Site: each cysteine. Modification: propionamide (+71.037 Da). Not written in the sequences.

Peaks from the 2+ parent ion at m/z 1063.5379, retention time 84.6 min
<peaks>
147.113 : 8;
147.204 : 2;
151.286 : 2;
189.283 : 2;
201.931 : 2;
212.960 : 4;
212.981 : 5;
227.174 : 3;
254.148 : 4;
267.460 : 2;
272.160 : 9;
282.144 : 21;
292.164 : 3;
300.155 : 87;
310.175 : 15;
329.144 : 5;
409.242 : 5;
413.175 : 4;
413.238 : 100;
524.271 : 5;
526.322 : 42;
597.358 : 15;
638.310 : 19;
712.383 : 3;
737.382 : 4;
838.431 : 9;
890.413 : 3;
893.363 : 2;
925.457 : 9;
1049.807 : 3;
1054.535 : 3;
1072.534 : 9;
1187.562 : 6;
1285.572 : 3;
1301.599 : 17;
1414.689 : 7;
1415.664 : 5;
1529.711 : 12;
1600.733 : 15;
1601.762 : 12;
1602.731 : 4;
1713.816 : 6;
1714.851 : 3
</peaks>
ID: (fo)-ATVLLADINDFSTVNDVYK, good
Formula: C95H148N22O33
Calculated monoisotopic mass: 2125.0579 Da
Intensity explained: 87%
Cleavages seen: 16 of 18
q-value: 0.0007
Source protein: 2-iminobutanoate/2-iminopropanoate deaminase (RIDA, Q3T114)
Protein positions: 79-97
Species: Bos taurus
Order not shown by the fragments: A1-V3
Explained peaks:
* 413.238 = b4
* 300.155 = b3
* 526.322 = b5
* 282.144 = b3-H2O
* 638.310 = y5
* 1301.599 = y11
* 597.358 = b6
* 1600.733 = y14
* 310.175 = y2
* 1529.711 = y13
* 838.431 = y7
* 272.160 = a3
* 1072.534 = y9
* 925.457 = y8
* 147.113 = y1
* 1414.689 = y12
* 1187.562 = y10
* 1713.816 = y15
* 409.242 = y3
* 329.144 = VND internal
* 524.271 = y4
* 737.382 = y6
* 712.383 = b7
* 1054.535 = b10
* 227.174 = LL internal
* 292.164 = y2-H2O

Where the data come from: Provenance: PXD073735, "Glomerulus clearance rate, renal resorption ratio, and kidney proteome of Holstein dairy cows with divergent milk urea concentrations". Taxon: Bos taurus. Sample conditions: strain: German Holstein; material: kidney cortex and medulla; medium: total mixed ration, 15% crude protein. Protease: trypsin. Spectrometer: Q Exactive HF.